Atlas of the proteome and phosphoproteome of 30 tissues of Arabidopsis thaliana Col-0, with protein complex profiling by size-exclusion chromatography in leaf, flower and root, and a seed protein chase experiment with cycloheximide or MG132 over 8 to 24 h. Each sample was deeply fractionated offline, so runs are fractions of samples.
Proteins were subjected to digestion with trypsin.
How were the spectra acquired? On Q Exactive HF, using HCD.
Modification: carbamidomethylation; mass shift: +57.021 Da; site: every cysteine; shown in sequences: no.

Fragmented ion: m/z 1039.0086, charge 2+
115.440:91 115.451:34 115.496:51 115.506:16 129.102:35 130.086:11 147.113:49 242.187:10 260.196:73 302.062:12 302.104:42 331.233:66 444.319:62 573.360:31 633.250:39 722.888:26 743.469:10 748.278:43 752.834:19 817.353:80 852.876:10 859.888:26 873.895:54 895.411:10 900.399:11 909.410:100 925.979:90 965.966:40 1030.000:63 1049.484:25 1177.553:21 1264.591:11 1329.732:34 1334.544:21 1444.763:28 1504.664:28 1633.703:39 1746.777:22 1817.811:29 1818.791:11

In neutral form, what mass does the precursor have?
Subtract 1.00728 from the m/z and multiply the result by 2: 2076.003 Da.

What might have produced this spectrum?
  [-17.0265]-QDYKDDATREEAVELALK [99%]

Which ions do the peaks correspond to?
129.102 [y(1)-H2O], 130.086 [y(1)-NH3], 147.113 [y(1)], 242.187 [y(2)-H2O], 260.196 [y(2)], 331.233 [y(3)], 444.319 [y(4)], 573.360 [y(5)], 633.250 [b(5)], 722.888 [y(13)^2], 743.469 [y(7)], 748.278 [b(6)], 752.834 [b(13)^2], 817.353 [b(14)^2], 873.895 [b(15)^2], 900.399 [b(16)-H2O^2], 909.410 [b(16)^2], 925.979 [y(16)^2], 965.966 [b(17)^2], 1030.000 [precursor-H2O^2], 1329.732 [y(12)], 1334.544 [b(11)], 1444.763 [y(13)], 1504.664 [b(13)], 1633.703 [b(14)], 1746.777 [b(15)], 1817.811 [b(16)]

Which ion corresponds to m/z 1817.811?
That's b(16) at m/z 1817.811, in other words the first 16 residues (QDYKDDATREEAVELA), charge 1+.

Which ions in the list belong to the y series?
y1, y2, y3, y4, y5, y7, y12, y13 and y16.

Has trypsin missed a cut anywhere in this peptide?
2 in total, after K4 and R9.

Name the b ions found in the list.
b5, b6, b11, b13, b14, b15, b16 and b17.